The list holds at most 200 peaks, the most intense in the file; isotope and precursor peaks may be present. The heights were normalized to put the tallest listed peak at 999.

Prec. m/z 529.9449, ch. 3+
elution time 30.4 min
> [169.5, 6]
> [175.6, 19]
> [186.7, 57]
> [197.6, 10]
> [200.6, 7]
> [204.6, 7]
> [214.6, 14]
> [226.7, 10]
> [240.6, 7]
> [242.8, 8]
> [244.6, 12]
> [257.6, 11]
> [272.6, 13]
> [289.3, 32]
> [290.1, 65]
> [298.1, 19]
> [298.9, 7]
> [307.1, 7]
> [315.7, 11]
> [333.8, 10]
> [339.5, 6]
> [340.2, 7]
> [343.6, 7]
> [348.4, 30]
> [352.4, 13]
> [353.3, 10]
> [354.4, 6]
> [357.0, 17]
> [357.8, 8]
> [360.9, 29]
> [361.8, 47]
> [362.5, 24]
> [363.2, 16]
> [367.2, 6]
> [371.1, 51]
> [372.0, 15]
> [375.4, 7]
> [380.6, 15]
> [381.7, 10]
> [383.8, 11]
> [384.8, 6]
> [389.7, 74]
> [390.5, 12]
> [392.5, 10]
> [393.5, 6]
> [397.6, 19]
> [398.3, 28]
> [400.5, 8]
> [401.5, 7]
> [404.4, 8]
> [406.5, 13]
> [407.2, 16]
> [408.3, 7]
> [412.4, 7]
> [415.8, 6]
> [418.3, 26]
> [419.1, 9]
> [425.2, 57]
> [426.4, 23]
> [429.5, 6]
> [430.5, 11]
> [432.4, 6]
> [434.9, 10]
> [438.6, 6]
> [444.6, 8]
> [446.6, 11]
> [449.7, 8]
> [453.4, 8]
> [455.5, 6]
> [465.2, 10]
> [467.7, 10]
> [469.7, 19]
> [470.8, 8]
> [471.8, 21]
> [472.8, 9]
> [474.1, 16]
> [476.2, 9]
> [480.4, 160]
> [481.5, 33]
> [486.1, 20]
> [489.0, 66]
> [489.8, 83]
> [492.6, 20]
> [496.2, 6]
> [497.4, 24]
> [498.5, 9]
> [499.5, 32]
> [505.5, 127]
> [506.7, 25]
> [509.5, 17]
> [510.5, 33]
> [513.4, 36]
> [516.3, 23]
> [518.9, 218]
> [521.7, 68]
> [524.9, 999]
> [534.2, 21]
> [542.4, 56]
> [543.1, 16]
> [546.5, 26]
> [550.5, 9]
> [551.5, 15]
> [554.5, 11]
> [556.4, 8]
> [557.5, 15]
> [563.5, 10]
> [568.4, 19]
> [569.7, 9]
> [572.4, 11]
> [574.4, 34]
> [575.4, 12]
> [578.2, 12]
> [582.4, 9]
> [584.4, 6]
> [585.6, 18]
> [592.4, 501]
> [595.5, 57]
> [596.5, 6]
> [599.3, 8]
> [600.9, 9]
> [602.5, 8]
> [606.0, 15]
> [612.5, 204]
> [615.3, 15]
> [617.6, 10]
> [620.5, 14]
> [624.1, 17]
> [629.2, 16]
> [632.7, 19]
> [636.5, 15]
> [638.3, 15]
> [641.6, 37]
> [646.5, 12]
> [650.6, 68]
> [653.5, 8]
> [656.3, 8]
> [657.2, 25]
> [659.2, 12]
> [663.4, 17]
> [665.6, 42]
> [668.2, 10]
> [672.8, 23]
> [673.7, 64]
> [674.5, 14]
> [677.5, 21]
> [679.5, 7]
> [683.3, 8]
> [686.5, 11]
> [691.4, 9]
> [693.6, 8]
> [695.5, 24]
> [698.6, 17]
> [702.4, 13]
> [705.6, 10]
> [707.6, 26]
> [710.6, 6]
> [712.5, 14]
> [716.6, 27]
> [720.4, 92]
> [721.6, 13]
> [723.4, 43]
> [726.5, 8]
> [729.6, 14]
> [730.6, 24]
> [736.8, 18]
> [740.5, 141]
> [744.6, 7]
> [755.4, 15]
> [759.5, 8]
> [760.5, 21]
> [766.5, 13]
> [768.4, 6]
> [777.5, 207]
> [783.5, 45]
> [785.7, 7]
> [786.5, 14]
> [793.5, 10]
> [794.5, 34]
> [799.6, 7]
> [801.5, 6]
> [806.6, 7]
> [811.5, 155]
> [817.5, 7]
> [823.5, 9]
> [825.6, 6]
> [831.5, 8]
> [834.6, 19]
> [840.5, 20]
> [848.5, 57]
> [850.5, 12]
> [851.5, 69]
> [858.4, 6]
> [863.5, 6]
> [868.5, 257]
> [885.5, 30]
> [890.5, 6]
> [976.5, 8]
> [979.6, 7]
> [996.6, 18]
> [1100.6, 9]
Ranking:
#1 QIRVDQAGKSSENR [high, 99%]
Modified residues: none
Chemical formula: C63H110N24O24
Calculated mass: 1586.8125 Da
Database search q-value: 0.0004
Taxon: Pogona vitticeps
Precursor neutral mass: 1586.813 Da
Interpreted peaks:
* 289.3 = y2
* 418.3 = y3
* 592.4 = y5
* 720.4 = y6
* 777.5 = y7
* 848.5 = y8
* 489.0 = y9++
* 546.5 = y10++
* 730.6 = y13++
* 398.3 = b3
* 497.4 = b4
* 612.5 = b5
* 740.5 = b6
* 811.5 = b7
* 868.5 = b8
* 542.4 = b10++
* 574.4 = y5-H2O
* 723.4 = b6-NH3
* 794.5 = b7-NH3
* 851.5 = b8-NH3
* 489.8 = b9-H2O++
* 498.5 = b4 13C
* 575.4 = y5-H2O 13C
* 721.6 = y6 13C

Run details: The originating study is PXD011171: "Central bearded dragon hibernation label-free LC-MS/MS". The specimen is from Pogona vitticeps. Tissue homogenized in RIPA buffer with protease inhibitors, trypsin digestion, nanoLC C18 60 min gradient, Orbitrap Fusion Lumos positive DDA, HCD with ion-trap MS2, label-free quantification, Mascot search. Digestion enzyme: trypsin. Spectra from Orbitrap Fusion Lumos. Low-resolution MS/MS; allow 0.5 m/z on fragment masses.